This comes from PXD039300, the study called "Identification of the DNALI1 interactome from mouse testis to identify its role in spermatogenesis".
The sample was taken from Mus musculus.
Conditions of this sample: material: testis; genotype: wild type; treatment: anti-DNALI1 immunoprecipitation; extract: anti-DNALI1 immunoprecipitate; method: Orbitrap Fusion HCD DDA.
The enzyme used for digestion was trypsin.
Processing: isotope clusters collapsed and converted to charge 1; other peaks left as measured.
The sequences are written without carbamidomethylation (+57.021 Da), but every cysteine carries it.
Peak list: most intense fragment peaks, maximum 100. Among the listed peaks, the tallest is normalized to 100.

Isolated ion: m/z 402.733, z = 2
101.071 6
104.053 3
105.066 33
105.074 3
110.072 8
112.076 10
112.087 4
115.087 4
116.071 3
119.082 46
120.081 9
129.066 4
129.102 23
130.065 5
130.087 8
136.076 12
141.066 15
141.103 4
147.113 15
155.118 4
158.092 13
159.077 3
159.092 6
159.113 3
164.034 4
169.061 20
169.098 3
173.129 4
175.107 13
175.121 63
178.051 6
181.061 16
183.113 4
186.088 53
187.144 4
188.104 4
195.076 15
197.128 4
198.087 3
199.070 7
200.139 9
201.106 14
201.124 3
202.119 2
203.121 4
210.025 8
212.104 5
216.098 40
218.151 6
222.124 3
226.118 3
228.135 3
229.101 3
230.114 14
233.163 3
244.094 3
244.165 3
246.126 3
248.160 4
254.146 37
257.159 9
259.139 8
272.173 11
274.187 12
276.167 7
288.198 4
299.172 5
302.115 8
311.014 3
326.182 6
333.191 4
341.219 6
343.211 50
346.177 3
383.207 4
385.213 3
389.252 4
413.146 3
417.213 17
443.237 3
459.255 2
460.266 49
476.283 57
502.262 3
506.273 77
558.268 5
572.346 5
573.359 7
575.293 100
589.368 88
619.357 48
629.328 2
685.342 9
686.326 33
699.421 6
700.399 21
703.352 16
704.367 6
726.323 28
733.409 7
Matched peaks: 101.071 [a1], 112.087 [R-NH3 immonium], 158.092 [y1-NH3], 175.121 [y1], 188.104 [a2], 198.087 [b2-H2O], 199.070 [b2-NH3], 216.098 [b2], 259.139 [y2-NH3], 276.167 [y2], 389.252 [y3], 459.255 [y4-NH3], 476.283 [y4], 572.346 [y5-NH3], 589.368 [y5]
Match: QSLSLTR 0.85 / SQLSLTR 0.10
Two adjacent residues could be the other way round.
Calculated monoisotopic mass: 803.4501 Da; Source protein: Kinesin-like protein KIFC2 (Kifc2, O08672)